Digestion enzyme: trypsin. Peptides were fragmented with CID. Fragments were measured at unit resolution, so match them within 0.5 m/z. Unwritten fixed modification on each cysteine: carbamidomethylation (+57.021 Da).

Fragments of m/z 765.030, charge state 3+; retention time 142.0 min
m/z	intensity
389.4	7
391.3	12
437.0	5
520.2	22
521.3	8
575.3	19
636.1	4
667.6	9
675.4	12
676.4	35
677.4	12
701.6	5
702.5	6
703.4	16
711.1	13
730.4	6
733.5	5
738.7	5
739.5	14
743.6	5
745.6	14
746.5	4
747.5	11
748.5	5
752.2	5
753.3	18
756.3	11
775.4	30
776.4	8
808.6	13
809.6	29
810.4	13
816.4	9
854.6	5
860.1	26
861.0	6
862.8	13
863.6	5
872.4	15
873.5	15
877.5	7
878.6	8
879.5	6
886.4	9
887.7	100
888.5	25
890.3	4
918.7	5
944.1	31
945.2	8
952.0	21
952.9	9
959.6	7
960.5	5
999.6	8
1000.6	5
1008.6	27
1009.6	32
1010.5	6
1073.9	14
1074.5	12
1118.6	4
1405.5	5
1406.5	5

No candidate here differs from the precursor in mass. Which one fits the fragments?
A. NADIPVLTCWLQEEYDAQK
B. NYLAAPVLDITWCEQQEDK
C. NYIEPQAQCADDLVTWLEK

C, NYIEPQAQCADDLVTWLEK. Number of matched b and y ions: 2 for A, 4 for B and 17 for C.

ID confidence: 0.99
Assigned peaks: [(389.4, "y3"), (391.3, "b3"), (520.2, "b4"), (521.3, "b4 M+1"), (575.3, "y4"), (675.4, "y11²⁺"), (676.4, "y5"), (677.4, "y5 M+1"), (703.4, "b12²⁺"), (730.4, "y12-H2O²⁺"), (739.5, "y12²⁺"), (775.4, "y6"), (776.4, "y6 M+1"), (809.6, "b14²⁺"), (816.4, "b7"), (860.1, "b15²⁺"), (887.7, "y15²⁺"), (944.1, "b16-H2O²⁺ or b8"), (952.0, "y16²⁺"), (999.6, "y17-H2O²⁺"), (1008.6, "y17²⁺"), (1009.6, "b17²⁺"), (1073.9, "b18²⁺"), (1118.6, "y9"), (1405.5, "b12"), (1406.5, "b12 M+1")]